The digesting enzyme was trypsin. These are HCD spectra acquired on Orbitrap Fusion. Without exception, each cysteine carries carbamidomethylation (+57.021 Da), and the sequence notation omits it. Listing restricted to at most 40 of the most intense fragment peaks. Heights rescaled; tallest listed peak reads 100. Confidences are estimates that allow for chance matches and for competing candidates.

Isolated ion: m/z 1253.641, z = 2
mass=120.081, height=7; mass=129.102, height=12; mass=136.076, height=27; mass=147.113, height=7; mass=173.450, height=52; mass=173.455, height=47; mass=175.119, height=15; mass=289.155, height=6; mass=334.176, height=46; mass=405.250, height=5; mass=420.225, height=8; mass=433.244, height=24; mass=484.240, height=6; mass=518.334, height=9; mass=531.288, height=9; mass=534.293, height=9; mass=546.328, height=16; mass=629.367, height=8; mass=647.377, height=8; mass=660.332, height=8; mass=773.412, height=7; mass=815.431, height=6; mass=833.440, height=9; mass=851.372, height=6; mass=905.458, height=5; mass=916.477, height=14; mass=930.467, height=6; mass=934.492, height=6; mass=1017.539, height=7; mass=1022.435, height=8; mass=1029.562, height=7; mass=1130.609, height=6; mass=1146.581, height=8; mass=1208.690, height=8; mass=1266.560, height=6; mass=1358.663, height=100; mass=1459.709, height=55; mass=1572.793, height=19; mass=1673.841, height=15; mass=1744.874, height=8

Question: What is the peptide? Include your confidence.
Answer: GLYVLTDATLTPDEIMLEQVER (confidence 99%)

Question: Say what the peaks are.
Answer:
175.119  y1
531.288  y4
660.332  y5
773.412  y6
1017.539  y8
1146.581  y9
1358.663  y11
1459.709  y12
1572.793  y13
1673.841  y14
1744.874  y15
334.176  b3
433.244  b4
546.328  b5
647.377  b6
833.440  b8
934.492  b9
629.367  b6-H2O
815.431  b8-H2O
916.477  b9-H2O
1029.562  b10-H2O
1130.609  b11-H2O
405.250  a4
518.334  a5
136.076  Y immonium

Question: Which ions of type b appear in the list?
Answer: b3, b4, b5, b6, b8 and b9.

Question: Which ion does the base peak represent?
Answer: m/z 1358.663 represents y11, namely the last 11 residues (PDEIMLEQVER), charge 1+.

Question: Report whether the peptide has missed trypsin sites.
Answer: Missed sites: 0.